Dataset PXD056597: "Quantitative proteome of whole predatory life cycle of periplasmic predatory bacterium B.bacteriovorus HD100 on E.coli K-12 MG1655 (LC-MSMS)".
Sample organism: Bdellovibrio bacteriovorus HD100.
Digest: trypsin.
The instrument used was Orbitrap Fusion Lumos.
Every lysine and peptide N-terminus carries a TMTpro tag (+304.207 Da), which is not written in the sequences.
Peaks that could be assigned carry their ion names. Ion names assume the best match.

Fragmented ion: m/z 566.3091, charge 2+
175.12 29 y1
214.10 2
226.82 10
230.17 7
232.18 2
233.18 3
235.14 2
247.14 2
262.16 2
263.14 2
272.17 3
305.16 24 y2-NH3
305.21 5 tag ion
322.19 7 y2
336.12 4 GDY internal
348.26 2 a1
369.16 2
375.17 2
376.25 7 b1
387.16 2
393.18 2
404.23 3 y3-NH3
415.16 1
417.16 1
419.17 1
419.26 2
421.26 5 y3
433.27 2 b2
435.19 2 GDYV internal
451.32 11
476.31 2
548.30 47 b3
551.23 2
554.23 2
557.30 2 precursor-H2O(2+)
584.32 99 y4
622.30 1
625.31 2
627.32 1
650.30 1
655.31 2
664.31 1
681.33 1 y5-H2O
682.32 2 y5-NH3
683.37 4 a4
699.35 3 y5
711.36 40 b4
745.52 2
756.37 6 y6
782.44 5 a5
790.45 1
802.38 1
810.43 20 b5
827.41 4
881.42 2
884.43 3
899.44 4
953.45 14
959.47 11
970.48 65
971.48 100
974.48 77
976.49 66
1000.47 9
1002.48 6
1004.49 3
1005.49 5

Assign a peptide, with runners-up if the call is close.
AGDYVFR
Probability correct: 0.99

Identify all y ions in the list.
y1, y2, y3, y4, y5 and y6.

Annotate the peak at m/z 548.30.
At m/z 548.30 the ion is b3, which denotes the first 3 residues (AGD), charge 1+.

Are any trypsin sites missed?
No missed cleavages.